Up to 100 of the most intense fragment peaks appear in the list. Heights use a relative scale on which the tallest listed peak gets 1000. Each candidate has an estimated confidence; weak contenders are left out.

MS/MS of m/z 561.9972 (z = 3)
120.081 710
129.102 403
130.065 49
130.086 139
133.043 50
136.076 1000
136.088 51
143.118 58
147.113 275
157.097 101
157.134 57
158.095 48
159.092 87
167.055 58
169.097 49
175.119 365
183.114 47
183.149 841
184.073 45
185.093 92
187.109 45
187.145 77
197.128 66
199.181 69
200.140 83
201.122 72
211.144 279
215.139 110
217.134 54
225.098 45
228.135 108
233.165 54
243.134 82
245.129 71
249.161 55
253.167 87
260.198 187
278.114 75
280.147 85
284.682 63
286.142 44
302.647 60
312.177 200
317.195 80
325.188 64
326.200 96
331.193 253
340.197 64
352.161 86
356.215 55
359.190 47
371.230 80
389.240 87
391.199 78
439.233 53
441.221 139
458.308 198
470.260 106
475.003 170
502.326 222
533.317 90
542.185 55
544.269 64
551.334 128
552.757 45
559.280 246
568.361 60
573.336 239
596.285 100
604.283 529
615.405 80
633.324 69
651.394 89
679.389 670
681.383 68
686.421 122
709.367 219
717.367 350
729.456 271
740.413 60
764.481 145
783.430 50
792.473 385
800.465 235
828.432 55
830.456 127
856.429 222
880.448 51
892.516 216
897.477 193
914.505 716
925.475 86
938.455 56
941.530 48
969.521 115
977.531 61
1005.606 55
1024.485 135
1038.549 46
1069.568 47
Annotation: {"147.113": "y1", "260.198": "y2", "389.240": "y3", "502.326": "y4", "615.405": "y5", "729.456": "y6", "892.516": "y7", "1005.606": "y8", "551.334": "b5", "679.389": "b6", "340.197": "b6^2+", "792.473": "b7", "1069.568": "b9", "129.102": "y1-18", "130.086": "y1-17", "371.230": "y3-18", "533.317": "b5-18", "331.193": "b6-18^2+", "651.394": "a6", "764.481": "a7", "391.199": "LYN internal", "470.260": "NIIE internal", "136.076": "Y immonium"}
Peptide call: [Delta:H(2)C(2)]-LRPASQLYNIIEIK
Confidence: possible
Not ruled out: none found
Precursor neutral mass: 1682.970 Da

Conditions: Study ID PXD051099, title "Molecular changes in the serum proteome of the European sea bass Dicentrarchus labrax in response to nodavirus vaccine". This one is from Dicentrarchus labrax. Conditions of this sample: material: blood serum. The peptides come from proteins digested with trypsin. Spectrometer: Orbitrap Exploris 480.